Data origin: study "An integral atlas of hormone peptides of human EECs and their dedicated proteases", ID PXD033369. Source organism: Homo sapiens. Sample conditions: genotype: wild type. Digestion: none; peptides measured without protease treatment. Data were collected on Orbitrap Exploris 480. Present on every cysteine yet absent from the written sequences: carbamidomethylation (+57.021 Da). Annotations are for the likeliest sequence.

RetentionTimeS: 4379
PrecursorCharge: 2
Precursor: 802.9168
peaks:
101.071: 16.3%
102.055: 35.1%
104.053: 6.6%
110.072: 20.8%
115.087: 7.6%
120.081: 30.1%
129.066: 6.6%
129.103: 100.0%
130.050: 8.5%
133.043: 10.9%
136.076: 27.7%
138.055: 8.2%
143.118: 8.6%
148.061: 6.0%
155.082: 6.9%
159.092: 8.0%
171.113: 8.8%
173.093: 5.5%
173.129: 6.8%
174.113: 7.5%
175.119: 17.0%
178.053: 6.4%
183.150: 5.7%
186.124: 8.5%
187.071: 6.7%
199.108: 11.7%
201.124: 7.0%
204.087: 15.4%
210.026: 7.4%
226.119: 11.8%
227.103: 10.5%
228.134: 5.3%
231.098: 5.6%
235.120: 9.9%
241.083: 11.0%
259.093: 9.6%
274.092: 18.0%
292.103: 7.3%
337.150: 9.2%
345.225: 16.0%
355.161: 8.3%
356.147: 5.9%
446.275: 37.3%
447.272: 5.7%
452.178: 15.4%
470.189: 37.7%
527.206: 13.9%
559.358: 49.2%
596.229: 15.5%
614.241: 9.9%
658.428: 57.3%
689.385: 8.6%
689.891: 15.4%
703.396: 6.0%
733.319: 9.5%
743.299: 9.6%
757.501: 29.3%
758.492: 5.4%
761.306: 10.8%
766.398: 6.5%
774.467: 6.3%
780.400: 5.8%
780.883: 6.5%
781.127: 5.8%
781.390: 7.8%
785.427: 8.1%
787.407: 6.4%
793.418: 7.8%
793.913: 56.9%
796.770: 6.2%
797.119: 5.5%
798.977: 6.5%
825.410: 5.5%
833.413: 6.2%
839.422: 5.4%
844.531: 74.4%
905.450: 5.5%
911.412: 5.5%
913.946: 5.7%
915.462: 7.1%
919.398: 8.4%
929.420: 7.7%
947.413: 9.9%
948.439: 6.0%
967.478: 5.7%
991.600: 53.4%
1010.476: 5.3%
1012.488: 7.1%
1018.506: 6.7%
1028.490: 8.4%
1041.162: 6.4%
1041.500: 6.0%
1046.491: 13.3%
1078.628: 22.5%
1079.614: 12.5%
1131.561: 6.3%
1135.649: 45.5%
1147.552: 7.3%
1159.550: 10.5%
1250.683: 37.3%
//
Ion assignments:
175.12	y1 +R
345.23	y3 +GL
446.28	y4 +T
559.36	y5 +I
658.43	y6 +V
757.50	y7 +V
844.53	y8 +S
991.60	y9 +F
1078.63	y10 +S
1135.65	y11 +G
1250.68	y12 +D
689.89	y13^2+ +K
355.16	b3 +(-17.03)-QDK
470.19	b4 +D
527.21	b5 +G
614.24	b6 +S
761.31	b7 +F
947.41	b9 +SV
1046.49	b10 +V
1159.55	b11 +I
337.15	b3-18
452.18	b4-18
596.23	b6-18
743.30	b7-18
733.32	a7
793.91	prec-18^2+
143.12	internal-GL-28
171.11	internal-GL
101.07	Imm-Q
120.08	Imm-F
Matches:
* (-17.03)-QDKDGSFSVVITGLR [high, 99%]
Modifications: cyclisation to pyroglutamate on the N-terminus
Molecular formula: C70H113N19O24
Calculated mass: 1603.8206 Da
Backbone bonds with an ion: 12 of 14
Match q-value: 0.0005
Source protein: Polymeric immunoglobulin receptor (PIGR, P01833)
Residues the ladder does not order: Q1-D2, G13-L14